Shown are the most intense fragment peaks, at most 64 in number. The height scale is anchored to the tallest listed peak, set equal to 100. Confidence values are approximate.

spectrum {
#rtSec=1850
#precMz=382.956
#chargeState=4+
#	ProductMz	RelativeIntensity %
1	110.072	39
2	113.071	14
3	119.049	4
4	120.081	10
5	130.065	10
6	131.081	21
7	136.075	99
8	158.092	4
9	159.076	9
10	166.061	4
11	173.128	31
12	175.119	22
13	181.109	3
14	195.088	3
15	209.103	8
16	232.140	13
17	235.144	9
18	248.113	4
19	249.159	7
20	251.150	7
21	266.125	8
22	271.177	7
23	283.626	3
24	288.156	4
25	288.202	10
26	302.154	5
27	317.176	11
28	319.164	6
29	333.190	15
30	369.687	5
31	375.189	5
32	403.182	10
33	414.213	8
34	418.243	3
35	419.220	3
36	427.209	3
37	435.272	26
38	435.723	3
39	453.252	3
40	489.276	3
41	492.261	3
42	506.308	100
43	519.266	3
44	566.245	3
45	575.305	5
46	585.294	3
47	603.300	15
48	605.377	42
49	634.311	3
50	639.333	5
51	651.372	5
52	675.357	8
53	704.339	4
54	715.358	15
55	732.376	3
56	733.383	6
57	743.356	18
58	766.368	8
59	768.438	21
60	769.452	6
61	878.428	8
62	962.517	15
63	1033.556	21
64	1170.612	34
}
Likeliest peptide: GTSIHAGHYVAFIR
Estimated confidence: 0.99
Mods: none
Formula: C70H105N21O18
Theoretical neutral mass: 1527.7946 Da
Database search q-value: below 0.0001
Taxon: Sordaria macrospora
Interpreted peaks:
m/z 175.12: y1
m/z 288.20: y2
m/z 435.27: y3
m/z 506.31: y4
m/z 605.38: y5
m/z 768.44: y6
m/z 453.25: y7^2+
m/z 962.52: y8
m/z 1033.56: y9
m/z 1170.61: y10
m/z 159.08: b2
m/z 158.09: y1-NH3
m/z 271.18: y2-NH3
m/z 418.24: y3-NH3
m/z 489.28: y4-NH3
m/z 743.36: b8-H2O
m/z 131.08: a2
m/z 181.11: HA-CO internal
m/z 195.09: GH internal
m/z 209.10: HA internal
m/z 251.15: IH internal
m/z 266.13: HAG internal
m/z 403.18: HAGH internal
m/z 110.07: imm H
m/z 120.08: imm F
m/z 136.08: imm Y
Apparently also in the isolation window: YIHVNWTGR/3 at m/z 382.53, with y2 232.14, y3 333.19, b3 414.21, y4 519.27, y6 732.38

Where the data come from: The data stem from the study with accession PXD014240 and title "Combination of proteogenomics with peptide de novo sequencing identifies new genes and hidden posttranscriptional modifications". organism=Sordaria macrospora. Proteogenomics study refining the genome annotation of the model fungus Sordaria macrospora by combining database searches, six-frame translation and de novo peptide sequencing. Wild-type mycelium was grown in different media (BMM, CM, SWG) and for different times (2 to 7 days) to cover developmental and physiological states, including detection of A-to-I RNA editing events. Sample conditions: strain: R19027 (wild type); genotype: wild type; genome: PRJNA391581; material: mycelium; time: 7 days; medium: BMM liquid medium; method: trypsin digestion, pH 8. The peptides come from proteins digested with trypsin.